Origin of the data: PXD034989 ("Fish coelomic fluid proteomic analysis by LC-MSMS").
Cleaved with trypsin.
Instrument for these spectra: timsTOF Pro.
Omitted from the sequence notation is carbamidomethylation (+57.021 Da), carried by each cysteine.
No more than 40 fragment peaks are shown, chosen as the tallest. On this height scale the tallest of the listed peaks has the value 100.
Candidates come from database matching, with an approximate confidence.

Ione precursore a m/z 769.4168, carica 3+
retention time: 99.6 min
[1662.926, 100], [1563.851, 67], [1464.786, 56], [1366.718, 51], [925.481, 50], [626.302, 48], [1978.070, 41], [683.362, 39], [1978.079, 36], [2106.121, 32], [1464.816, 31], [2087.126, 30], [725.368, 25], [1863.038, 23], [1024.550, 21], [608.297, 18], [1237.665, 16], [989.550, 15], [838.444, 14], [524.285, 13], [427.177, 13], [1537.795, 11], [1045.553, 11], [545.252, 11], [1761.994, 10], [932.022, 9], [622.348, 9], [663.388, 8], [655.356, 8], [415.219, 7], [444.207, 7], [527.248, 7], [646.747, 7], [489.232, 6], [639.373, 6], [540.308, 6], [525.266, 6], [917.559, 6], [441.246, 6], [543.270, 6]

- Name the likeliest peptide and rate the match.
  TVQDTVVVVGANVVSLVHEANR (confidence 99%)

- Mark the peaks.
  int DTVV at 415.219; b4-NH3 at 427.177; b4 at 444.207; b5-H2O at 527.248; b5 at 545.252; y5-H2O at 608.297; y5 at 626.302; y13²⁺ at 683.362; y6 at 725.368; y7 at 838.444; y8 at 925.481; y18²⁺ at 932.022; y19²⁺ at 989.550; y9 at 1024.550; y11 at 1237.665; y14 at 1464.786; y15 at 1563.851; y16 at 1662.926; y17 at 1761.994; y18 at 1863.038; y19 at 1978.070; y20 at 2106.121

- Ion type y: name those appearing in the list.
  y5, y6, y7, y8, y9, y11, y13, y14, y15, y16, y17, y18, y19 and y20.

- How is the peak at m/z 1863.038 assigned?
  For m/z 1863.038, the assignment is y18: the last 18 residues (TVVVVGANVVSLVHEANR), charge 1+.

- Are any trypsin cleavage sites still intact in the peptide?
  No.

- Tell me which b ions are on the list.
  b4 and b5.